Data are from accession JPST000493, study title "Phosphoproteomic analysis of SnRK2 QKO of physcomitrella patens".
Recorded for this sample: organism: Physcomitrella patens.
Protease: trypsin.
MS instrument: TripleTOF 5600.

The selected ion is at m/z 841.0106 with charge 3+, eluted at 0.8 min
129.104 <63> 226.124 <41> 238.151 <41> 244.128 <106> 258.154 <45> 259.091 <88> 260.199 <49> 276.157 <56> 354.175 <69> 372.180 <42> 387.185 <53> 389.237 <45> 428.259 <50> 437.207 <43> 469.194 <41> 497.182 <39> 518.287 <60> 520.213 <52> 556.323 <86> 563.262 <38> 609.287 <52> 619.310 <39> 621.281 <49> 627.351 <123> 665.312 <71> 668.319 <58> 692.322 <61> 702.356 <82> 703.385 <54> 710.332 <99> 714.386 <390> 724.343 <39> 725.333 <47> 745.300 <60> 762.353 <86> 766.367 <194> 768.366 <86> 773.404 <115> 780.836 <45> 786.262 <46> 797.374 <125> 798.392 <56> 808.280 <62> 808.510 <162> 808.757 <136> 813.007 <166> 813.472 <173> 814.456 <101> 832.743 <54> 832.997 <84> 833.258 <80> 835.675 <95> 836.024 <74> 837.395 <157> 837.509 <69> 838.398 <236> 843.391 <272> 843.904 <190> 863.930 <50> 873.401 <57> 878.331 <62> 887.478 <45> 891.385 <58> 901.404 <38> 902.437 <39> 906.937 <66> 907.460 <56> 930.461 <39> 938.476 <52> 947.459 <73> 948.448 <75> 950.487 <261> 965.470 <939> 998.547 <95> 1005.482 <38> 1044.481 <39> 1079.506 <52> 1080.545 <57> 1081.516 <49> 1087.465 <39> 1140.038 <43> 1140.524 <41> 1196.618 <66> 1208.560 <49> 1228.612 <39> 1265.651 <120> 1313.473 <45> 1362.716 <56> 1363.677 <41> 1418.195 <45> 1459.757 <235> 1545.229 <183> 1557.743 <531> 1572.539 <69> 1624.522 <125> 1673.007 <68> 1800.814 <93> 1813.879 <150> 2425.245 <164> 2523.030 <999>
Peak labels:
y2	260.20
y3	389.24
y4	518.29
y5	665.31
y6	766.37
y7	837.40
y8	950.49
y10	1208.56
b2^2+	129.10
b11	1313.47
b13^2+	786.26
b15^2+	878.33
y7-64	773.40
Candidate: KKGS(ph)DEDNDDEEELATM(ox)EELK, 90%
Precursor error: +0.0 ppm
Share of listed intensity explained: 11%
Backbone bonds with an ion: 9 of 20
Observed mass: 2520.010 Da
Order not shown by the fragments: G3-E11, L20-K21